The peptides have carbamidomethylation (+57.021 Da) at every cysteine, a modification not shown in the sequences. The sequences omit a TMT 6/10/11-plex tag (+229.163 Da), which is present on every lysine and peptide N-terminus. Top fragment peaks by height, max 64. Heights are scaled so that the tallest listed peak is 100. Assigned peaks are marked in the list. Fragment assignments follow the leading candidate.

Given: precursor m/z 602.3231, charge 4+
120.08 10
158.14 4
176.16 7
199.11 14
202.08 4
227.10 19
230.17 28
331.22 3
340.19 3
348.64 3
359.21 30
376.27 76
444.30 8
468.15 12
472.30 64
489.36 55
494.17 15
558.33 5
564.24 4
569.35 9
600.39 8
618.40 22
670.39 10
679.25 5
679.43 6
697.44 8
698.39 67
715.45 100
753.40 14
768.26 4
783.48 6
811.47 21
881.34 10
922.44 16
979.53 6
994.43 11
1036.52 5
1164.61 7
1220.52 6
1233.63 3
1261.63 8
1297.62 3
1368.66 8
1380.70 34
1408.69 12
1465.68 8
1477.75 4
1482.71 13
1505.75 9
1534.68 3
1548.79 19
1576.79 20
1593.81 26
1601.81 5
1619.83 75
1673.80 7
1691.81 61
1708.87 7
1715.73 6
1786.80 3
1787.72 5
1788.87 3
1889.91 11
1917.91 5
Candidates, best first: unassigned
Precursor neutral mass: 2405.263 Da

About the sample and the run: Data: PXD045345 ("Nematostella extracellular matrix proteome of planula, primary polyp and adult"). Sample species: Nematostella vectensis. Conditions of this sample: material: decellularized mesoglea (extracellular matrix). Digestion protease: trypsin. Note that the instrument was Q Exactive.